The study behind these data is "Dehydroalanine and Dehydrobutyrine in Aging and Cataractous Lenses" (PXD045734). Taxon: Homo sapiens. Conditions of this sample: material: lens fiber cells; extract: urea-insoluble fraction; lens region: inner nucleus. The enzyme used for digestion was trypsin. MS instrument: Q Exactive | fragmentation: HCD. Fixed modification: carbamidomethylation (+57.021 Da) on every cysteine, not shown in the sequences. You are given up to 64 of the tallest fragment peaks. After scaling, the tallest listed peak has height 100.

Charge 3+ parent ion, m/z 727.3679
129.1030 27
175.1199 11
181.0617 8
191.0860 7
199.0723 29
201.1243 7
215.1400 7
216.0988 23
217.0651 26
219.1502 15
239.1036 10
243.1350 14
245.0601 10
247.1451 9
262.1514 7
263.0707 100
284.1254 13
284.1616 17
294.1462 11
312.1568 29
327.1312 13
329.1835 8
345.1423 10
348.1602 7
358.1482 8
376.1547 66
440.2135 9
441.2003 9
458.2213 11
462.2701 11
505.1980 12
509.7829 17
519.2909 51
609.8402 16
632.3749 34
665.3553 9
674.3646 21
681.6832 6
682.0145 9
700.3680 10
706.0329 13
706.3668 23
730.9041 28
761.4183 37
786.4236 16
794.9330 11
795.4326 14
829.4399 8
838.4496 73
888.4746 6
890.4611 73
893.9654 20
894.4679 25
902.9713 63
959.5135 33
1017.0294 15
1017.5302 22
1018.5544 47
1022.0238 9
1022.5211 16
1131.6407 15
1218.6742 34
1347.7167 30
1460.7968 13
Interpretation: M(+15.99)DLESQIESLKEELGSLSR
Assignment confidence: confident
Modified residues: oxidation on M1
Formula: C90H154N24O36S
Theoretical neutral mass: 2179.0678 Da
Precursor mass error: +6.4 ppm
Bond coverage: 17 of 18
Neutral mass: 2179.082 Da
Peak identities: {"y(1)": 175.1199, "b(2)-CH4SO": 199.0723, "internal-SL": 201.1243, "internal-LE-CO": 215.1400, "internal-SQ": 216.0988, "internal-LE": 243.1350, "b(2)-H2O": 245.0601, "y(2)": 262.1514, "b(2)": 263.0707, "b(3)-CH4SO": 312.1568, "internal-ESQ-H2O": 327.1312, "internal-SQI": 329.1835, "internal-ESQ": 345.1423, "a(3)": 348.1602, "b(3)-H2O": 358.1482, "b(3)": 376.1547, "b(4)-CH4SO": 441.2003, "y(4)": 462.2701, "b(4)": 505.1980, "y(9)^2": 509.7829, "y(5)": 519.2909, "y(11)^2": 609.8402, "y(6)": 632.3749, "y(12)-H2O^2": 665.3553, "y(12)^2": 674.3646, "parent-CH4SO^3": 706.0329, "parent-CH4SO^3 iso1": 706.3668, "y(13)^2": 730.9041, "y(7)": 761.4183, "y(14)-NH3^2": 786.4236, "y(14)^2": 794.9330, "y(14)^2 iso1": 795.4326, "y(15)-H2O^2": 829.4399, "y(15)^2": 838.4496, "y(8)": 890.4611, "y(16)-H2O^2": 893.9654, "y(16)-H2O^2 iso1": 894.4679, "y(16)^2": 902.9713, "y(17)^2": 959.5135, "y(18)^2": 1017.0294, "y(18)^2 iso1": 1017.5302, "y(9)": 1018.5544, "y(10)": 1131.6407, "y(11)": 1218.6742, "y(12)": 1347.7167, "y(13)": 1460.7968}